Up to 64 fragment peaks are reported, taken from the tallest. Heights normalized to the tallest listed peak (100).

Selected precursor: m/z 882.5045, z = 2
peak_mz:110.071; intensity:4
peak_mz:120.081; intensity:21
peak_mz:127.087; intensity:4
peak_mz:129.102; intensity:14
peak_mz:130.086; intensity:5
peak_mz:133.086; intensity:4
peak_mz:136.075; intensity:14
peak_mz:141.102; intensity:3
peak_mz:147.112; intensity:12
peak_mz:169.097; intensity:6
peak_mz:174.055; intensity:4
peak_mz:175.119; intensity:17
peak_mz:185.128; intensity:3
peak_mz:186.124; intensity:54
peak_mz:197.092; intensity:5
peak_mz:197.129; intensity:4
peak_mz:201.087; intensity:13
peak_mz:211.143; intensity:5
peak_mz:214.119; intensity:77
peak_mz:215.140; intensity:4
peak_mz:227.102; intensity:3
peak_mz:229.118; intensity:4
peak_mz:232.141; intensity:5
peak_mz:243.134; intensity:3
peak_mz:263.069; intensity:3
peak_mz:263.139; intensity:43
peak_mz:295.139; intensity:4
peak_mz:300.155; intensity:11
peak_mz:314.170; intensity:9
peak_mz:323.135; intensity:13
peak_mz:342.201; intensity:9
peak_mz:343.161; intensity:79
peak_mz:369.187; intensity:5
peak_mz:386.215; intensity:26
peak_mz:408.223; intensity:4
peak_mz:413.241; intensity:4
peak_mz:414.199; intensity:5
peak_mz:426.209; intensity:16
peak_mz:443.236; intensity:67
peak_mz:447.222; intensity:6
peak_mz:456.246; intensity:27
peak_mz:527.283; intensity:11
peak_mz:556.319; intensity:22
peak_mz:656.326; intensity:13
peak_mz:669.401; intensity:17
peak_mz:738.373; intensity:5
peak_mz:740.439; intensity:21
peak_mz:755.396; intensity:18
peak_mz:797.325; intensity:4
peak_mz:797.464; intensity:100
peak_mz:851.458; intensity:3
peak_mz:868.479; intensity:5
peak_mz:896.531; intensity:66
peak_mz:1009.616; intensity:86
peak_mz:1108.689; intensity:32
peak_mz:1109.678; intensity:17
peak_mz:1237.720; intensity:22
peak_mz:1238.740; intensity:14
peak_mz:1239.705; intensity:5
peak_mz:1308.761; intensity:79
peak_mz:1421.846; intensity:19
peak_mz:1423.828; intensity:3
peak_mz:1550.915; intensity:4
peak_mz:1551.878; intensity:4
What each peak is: 175.119: y_1 | 232.141: y_2 | 386.215: y_4 | 443.236: y_5 | 556.319: y_6 | 669.401: y_7 | 740.439: y_8 | 797.464: y_9 | 896.531: y_10 | 1009.616: y_11 | 1108.689: y_12 | 1237.720: y_13 | 1308.761: y_14 | 1421.846: y_15 | 214.119: b_2 | 343.161: b_3 | 456.246: b_4 | 527.283: b_5 | 656.326: b_6 | 755.396: b_7 | 868.479: b_8 | 369.187: y_4-NH3 | 426.209: y_5-NH3 | 197.092: b_2-NH3 | 738.373: b_7-NH3 | 851.458: b_8-NH3 | 186.124: a_2 | 185.128: internal IA | 201.087: internal AE | 215.140: internal EI-CO | 229.118: internal VE | 243.134: internal EI | 300.155: internal AEV | 314.170: internal EIA | 342.201: internal VEI | 413.241: internal VEIA
Top candidate: NVEIAEVIVGAILGPGGR
Reliability: 99%
Runners-up: n/a
PTMs: none | Calculated mass: 1762.9941 Da | Share of listed intensity explained: 81% | Bonds covered: 15 of 17

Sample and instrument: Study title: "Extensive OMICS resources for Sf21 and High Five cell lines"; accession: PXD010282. Organisms in this study: Spodoptera frugiperda and Trichoplusia ni. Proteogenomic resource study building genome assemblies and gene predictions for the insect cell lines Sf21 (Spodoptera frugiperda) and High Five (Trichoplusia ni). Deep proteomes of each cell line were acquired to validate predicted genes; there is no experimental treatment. The protease used was trypsin. These are deconvoluted peaks, so an ion of higher charge, the precursor included, can appear at its 1+ m/z.